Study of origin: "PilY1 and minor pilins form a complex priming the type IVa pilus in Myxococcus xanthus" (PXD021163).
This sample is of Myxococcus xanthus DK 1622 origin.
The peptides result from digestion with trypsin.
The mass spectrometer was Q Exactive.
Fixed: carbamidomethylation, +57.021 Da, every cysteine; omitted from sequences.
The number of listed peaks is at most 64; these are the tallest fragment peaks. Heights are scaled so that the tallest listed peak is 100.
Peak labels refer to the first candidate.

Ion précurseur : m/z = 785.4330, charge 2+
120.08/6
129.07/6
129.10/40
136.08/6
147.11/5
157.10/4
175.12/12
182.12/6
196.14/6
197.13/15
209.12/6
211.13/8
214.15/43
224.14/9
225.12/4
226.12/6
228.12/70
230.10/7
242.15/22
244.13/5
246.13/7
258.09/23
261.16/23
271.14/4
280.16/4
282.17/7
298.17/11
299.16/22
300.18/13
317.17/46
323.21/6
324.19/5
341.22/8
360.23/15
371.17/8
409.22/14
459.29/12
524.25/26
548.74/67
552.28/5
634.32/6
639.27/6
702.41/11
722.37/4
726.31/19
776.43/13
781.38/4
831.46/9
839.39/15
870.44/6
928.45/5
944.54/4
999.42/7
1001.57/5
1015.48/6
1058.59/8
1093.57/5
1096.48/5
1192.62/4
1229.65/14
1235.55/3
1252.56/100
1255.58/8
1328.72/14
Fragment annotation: 129.10: y1-H2O, 147.11: y1, 214.15: a2, 224.14: b2-H2O, 225.12: b2-NH3, 242.15: b2, 244.13: y2-NH3, 261.16: y2, 271.14: internal VGN, 323.21: b3-H2O, 324.19: b3-NH3, 341.22: b3, 360.23: y3, 459.29: y4, 552.28: b6-NH3, 702.41: y7, 776.43: precursor-H2O^2+, 831.46: y8, 944.54: y9, 1001.57: y10, 1058.59: y11, 1093.57: b12-H2O, 1192.62: b13-H2O, 1229.65: y13, 1328.72: y14
Possible sequences:
1) QIVGNGGLEGSVVVNK - secure
PTMs: none
Molecular formula: C67H116N20O23
Mass error: -0.5 ppm
Matched intensity: 33%
Cleavages seen: 11 of 15
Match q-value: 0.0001
Precursor neutral mass: 1568.851 Da
Order taken from the database: Q1-I2, G4-N5, G10-V12